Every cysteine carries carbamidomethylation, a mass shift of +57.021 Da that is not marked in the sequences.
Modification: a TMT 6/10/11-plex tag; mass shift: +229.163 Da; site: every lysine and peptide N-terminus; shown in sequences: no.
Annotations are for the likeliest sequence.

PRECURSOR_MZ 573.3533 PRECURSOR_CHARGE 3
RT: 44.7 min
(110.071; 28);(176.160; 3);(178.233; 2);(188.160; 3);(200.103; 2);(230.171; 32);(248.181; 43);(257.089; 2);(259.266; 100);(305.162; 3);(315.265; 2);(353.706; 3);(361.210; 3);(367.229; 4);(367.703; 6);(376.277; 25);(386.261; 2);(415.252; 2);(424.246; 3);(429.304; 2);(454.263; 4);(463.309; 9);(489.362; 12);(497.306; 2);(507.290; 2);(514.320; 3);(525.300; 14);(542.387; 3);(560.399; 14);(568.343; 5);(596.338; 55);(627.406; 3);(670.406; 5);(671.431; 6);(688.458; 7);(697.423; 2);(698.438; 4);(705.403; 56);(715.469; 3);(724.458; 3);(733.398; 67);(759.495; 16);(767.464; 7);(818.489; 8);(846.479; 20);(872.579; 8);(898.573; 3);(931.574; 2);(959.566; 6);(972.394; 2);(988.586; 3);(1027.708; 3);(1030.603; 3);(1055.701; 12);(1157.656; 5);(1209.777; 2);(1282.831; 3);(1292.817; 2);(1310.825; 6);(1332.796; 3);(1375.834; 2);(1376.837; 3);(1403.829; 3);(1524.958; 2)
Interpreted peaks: 110.07 = imm. H, 200.10 = int. AQ, 230.17 = tag ion, 367.23 = b1+, 376.28 = y1+, 454.26 = b2+, 489.36 = y2+, 497.31 = a3+, 507.29 = b3-H2O+, 525.30 = b3+, 542.39 = y3-H2O+, 560.40 = y3+, 568.34 = a4+, 596.34 = b4+, 671.43 = y4-NH3+, 688.46 = y4+, 705.40 = a5+, 733.40 = b5+, 759.50 = y5+, 818.49 = a6+, 846.48 = b6+, 872.58 = y6+, 931.57 = a7+, 959.57 = b7+, 1030.60 = b8+
Peptide call: HSAAHLLAQAIK
Chance of being right: 0.99
PTMs: only the fixed ones | Formula: C72[13C]8H134N20[15N]2O19 | Theoretical neutral mass: 1717.0405 Da | Precursor mass error: -1.4 ppm | Bonds covered: 11 of 11 | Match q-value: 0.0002 | Protein: Threonine--tRNA ligase 1 (thrS, P18255) | Neutral mass: 1717.038 Da | Stretches of unproven order: none

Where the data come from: Sample species: Bacillus subtilis PY79. Conditions of this sample: strain: PY79; material: mature spores; extract: high pH reversed-phase peptide fraction; fraction: 8. Digestion: trypsin. Acquisition instrument: Orbitrap Fusion.